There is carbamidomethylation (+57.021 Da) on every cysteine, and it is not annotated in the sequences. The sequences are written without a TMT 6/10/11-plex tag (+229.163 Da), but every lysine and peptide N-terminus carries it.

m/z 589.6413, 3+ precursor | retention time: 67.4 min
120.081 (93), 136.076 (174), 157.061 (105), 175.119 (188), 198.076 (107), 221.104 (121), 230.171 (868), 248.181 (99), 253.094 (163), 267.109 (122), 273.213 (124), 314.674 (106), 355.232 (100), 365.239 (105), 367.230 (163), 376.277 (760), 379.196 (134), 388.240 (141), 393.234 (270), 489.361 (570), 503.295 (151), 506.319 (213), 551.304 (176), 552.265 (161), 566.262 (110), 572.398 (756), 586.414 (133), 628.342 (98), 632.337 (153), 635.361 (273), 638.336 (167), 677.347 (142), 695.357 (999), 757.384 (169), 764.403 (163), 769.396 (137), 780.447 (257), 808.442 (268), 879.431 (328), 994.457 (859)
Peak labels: 376.277 y(1) +K; 489.361 y(2) +I; 393.234 b(1) +Y; 506.319 b(2) +L; 635.361 b(3) +E; 764.403 b(4) +E; 879.431 b(5) +D; 994.457 b(6) +D; 566.262 b(7)++ +H; 572.398 y(3)-CH4SO; 365.239 a(1); 136.076 imm. Y; 230.171 whole tag
Peptide: YLEEDDHM[Oxidation]IK
Assignment confidence: confident, 99%
Alternative assignments: none found
Backbone bonds with an ion: 9 of 9
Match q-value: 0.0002
Organism: Mus musculus
Observed mass: 1765.902 Da

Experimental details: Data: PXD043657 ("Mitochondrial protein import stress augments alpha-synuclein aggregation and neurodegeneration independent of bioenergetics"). The biological source of the sample is Mus musculus. Recorded for this sample: material: spinal cord, Triton X-100 insoluble fraction; extract: 0.5% Triton X-100 insoluble fraction. The enzyme used for digestion was trypsin. Acquired on Orbitrap Fusion Lumos.